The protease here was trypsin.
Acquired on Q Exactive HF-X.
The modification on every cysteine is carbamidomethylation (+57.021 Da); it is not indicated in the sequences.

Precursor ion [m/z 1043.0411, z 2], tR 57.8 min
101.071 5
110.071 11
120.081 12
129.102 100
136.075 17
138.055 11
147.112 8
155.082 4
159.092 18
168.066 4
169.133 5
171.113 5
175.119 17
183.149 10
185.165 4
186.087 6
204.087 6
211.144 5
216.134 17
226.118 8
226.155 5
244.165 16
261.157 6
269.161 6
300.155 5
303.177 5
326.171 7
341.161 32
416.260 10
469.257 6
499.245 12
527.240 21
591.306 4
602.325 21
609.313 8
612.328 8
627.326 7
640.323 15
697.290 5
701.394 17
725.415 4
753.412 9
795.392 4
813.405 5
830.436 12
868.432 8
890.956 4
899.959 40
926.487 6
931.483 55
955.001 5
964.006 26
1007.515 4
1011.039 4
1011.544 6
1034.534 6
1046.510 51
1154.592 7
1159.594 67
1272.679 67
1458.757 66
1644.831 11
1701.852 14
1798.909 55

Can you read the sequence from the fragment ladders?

The uncharged mass of the precursor at m/z 1043.0411 (2+) is 2084.068 Da.

Beginning at water plus a proton (19.018), read the y ions from the C-terminus:
y1 175.119: +156.101 = R
y2 303.177: +128.058 = Q
y3 416.260: +113.083 = L/I
y? 602.325: +186.065 = a gap consistent with W, or A + D, or E + G
y? 701.394: +99.069 = V
y? 830.436: +129.042 = E
y? 931.483: +101.047 = T
y? 1046.510: +115.027 = D
y? 1159.594: +113.084 = L/I
y? 1272.679: +113.085 = L/I
y? 1458.757: +186.078 = W
y? 1644.831: +186.074 = W
y? 1701.852: +57.021 = G
y? 1798.909: +97.057 = P
Step from the final y ion to the whole peptide (MH+): 286.17 = unidentified residues

b series, read from the N-terminus, beginning at a proton (1.007):
b? 627.326: +626.319 = unidentified residues
b? 813.405: +186.079 = W
b? 926.487: +113.082 = L/I
b? 1154.592: +228.105 = a gap consistent with D + L/I, or E + V, or M + P, or N + N

Combined: <286.17>PGWWLLDTEV<186.065>LQR. These steps give only the mass of each gap. I and L are not distinguished.

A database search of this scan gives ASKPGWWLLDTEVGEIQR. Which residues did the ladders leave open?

ASK accounts for the 286.17 gap (calc. 286.164).
GE accounts for the 186.065 gap (calc. 186.064).
Calculated mass 2084.069 Da; observed 2084.068 Da.

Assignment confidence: 99%
Fragment assignments: y1 at 175.119; y2 at 303.177; y3 at 416.260; y5 at 602.325; y6 at 701.394; y7 at 830.436; y8 at 931.483; y9 at 1046.510; y10 at 1159.594; y11 at 1272.679; y12 at 1458.757; y13 at 1644.831; y14 at 1701.852; y15 at 1798.909; y15²⁺ at 899.959; y16²⁺ at 964.006; y17²⁺ at 1007.515; b6 at 627.326; b7 at 813.405; b8 at 926.487; b10 at 1154.592; y15-H2O²⁺ at 890.956; y16-H2O²⁺ at 955.001; b3-H2O at 269.161; b6-H2O at 609.313; b7-H2O at 795.392; parent-NH3²⁺ at 1034.534; internal-PG at 155.082; internal-SK at 216.134; internal-KP at 226.155; internal-GEI at 300.155; internal-PGW at 341.161; internal-KPGW at 469.257; internal-PGWW at 527.240; internal-PGWWL at 640.323; internal-PGWWLL at 753.412; imm(Q) at 101.071; imm(W) at 159.092